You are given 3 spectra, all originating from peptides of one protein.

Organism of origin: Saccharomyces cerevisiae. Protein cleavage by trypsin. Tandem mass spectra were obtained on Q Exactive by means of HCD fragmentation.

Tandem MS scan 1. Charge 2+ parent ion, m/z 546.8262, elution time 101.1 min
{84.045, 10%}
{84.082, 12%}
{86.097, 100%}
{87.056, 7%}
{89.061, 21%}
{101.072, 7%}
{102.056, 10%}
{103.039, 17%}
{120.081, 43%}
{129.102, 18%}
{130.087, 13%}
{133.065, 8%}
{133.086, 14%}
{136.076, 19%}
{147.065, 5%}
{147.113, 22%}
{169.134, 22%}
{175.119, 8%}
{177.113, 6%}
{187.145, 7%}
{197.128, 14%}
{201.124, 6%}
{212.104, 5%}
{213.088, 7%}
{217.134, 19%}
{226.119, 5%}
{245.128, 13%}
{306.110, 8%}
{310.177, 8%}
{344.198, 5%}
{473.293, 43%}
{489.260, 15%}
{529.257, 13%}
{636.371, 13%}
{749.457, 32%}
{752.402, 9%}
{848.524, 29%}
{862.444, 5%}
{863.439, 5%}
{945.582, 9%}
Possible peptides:
1. FPVLLQTFK - almost certain
What each peak is:
- 84.045: Q-NH3 immonium
- 84.082: K-NH3 immonium
- 86.097: L/I immonium
- 101.072: Q immonium
- 120.081: F immonium
- 129.102: y1-H2O
- 130.087: y1-NH3
- 147.113: y1
- 169.134: int(PV-CO)
- 197.128: int(PV)
- 217.134: a2
- 245.128: b2
- 310.177: y5-NH3++
- 344.198: b3
- 473.293: y8++
- 636.371: y5
- 749.457: y6
- 848.524: y7
- 945.582: y8

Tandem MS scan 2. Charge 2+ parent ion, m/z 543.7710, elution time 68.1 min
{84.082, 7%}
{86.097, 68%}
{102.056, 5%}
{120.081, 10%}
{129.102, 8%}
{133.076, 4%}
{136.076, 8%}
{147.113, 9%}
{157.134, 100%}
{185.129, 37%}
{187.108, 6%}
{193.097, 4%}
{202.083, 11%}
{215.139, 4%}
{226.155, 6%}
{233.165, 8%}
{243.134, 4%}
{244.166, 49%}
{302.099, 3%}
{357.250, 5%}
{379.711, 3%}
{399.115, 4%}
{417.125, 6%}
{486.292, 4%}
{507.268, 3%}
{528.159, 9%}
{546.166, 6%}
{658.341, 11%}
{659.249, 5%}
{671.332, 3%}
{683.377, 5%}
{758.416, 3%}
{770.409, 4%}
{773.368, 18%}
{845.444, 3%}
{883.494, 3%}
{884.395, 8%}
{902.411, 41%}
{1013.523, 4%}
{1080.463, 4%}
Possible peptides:
1. AIEN[+0.9840]GDEIPK - almost certain
What each peak is:
- 84.082: K-NH3 immonium
- 86.097: L/I immonium
- 102.056: E immonium
- 129.102: y1-H2O
- 147.113: y1
- 157.134: a2
- 185.129: b2
- 215.139: int(IE-CO)
- 226.155: y2-H2O
- 243.134: int(IE)
- 244.166: y2
- 302.099: int(EN[+0.9840]G)
- 357.250: y3
- 417.125: int(EN[+0.9840]GD)
- 486.292: y4
- 658.341: y6
- 773.368: y7
- 884.395: y8-H2O
- 902.411: y8

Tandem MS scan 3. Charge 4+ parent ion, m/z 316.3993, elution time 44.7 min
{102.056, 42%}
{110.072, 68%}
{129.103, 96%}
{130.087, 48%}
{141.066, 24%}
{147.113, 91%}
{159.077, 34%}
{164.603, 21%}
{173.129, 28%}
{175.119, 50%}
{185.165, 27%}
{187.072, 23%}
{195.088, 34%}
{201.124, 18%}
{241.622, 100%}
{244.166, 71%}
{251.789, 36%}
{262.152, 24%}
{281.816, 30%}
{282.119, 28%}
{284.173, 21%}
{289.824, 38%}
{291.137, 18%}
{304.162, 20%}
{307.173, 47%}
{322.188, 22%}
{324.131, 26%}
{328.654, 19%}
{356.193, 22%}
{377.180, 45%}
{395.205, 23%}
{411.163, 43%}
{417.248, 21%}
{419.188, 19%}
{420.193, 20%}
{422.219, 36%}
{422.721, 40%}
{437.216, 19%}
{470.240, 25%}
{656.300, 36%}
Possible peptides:
1. SGHEVPGEGEHK - almost certain
What each peak is:
- 102.056: E immonium
- 110.072: H immonium
- 129.103: y1-H2O
- 130.087: y1-NH3
- 147.113: y1
- 251.789: y7+++
- 282.119: b3
- 284.173: y2
- 291.137: y5-H2O++
- 324.131: int(GHE)
- 328.654: y6++
- 377.180: y7++
- 395.205: y3-H2O
- 411.163: b4
- 470.240: y4
- 656.300: y6

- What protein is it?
  5'-3' exoribonuclease 1 (XRN1, P22147).